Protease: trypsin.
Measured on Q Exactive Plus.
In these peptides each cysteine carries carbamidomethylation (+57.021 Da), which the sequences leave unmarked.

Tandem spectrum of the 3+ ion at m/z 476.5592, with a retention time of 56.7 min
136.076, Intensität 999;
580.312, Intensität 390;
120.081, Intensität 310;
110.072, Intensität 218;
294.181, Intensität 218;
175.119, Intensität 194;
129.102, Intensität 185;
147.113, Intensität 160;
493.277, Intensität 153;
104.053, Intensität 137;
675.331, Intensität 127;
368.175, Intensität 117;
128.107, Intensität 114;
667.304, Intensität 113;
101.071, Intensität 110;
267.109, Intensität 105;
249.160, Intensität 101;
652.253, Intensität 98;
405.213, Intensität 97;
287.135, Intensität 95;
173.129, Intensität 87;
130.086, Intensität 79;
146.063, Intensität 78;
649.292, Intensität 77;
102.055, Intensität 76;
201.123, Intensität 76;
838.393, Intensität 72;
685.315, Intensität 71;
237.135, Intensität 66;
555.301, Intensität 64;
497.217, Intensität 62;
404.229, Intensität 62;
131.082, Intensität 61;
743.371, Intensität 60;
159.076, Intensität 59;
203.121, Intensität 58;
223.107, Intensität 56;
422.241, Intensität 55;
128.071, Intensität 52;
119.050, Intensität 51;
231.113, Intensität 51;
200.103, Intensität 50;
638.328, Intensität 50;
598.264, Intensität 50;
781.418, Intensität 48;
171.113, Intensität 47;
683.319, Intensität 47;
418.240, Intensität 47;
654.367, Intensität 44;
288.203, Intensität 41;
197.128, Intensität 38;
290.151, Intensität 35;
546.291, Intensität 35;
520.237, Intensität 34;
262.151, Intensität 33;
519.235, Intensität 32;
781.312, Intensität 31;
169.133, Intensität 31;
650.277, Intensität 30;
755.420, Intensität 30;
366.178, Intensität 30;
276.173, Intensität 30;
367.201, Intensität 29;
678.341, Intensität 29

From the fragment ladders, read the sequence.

The precursor sits at m/z 476.5592 with charge 3+, so the neutral mass is 1426.656 Da.

y series | from C-terminus | start H2O + H+ (19.018):
y1 147.113: +128.095 = K
y2 294.181: +147.068 = F
y3 422.241: +128.060 = Q
y4 493.277: +71.036 = A
y5 580.312: +87.035 = S
y6 743.371: +163.059 = Y
Remaining mass between the last y ion and MH+: 684.29 = a gap that this step does not resolve

For the b series, read from the N-terminus and start from a proton (1.007):
b2 231.113: +230.106 = a mass that would fit E + T, or M + V
b3 368.175: +137.062 = H
b4 497.217: +129.042 = E
b5 598.264: +101.047 = T

b 598.264 plus y 743.371 differs from the neutral mass plus two protons by 87.04 = S

What the steps support is [230.106]HETSYSAQFK; they leave the rest open.

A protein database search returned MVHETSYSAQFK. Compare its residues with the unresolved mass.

230.106: MV, 230.109 by calculation
Its calculated mass is 1426.655 Da, and the precursor gives 1426.656.

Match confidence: 99%
Interpreted peaks:
101.071  imm. Q
102.055  imm. E
104.053  imm. M
110.072  imm. H
120.081  imm. F
129.102  y(1)-H2O
130.086  y(1)-NH3
131.082  int(SA-CO)
136.076  imm. Y
147.113  y(1)
159.076  int(SA)
200.103  int(AQ)
203.121  a(2)
231.113  b(2)
237.135  int(VH)
267.109  int(HE)
276.173  y(2)-H2O
287.135  int(SAQ)
294.181  y(2)
366.178  int(VHE)
368.175  b(3)
404.229  y(3)-H2O
405.213  y(3)-NH3
422.241  y(3)
493.277  y(4)
497.217  b(4)
580.312  y(5)
598.264  b(5)
743.371  y(6)